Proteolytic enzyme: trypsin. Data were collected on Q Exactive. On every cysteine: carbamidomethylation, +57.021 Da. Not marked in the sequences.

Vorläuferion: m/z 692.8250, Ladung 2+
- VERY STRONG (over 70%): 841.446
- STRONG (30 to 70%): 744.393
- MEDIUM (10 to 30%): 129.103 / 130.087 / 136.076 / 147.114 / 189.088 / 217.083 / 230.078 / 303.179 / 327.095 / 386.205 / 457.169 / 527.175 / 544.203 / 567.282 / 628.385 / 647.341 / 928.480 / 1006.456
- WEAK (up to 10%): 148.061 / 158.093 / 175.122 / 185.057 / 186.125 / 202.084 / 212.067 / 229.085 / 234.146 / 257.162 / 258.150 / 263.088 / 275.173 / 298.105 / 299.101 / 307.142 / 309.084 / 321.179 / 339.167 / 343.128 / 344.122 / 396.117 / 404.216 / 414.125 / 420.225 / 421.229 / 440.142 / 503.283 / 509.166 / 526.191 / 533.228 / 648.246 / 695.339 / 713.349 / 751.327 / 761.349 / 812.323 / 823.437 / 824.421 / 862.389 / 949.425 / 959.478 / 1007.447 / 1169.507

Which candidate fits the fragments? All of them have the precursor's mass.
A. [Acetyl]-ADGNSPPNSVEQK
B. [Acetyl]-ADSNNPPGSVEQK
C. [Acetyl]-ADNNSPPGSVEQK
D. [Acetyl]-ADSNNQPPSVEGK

C, that is, [Acetyl]-ADNNSPPGSVEQK.

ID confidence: 99%
Fragment annotation:
  841.45 y8
  744.39 y7
  129.10 y1-H2O
  147.11 y1
  928.48 y9
  527.18 b5-NH3
  230.08 int(DN)
  130.09 y1-NH3
  386.21 y3-H2O
  457.17 b4
  647.34 y6
  567.28 int(PPGSVE)
  544.20 b5
  421.23 y8++
  823.44 y8-H2O
  275.17 y2
  404.22 y3
  202.08 int(NS)
  526.19 b5-H2O
  258.15 y2-NH3
  440.14 b4-NH3
  824.42 y8-NH3
  257.16 y2-H2O
  344.12 int(DNN)
  503.28 y4
  229.09 b2
  343.13 b3
  339.17 int(SPPG)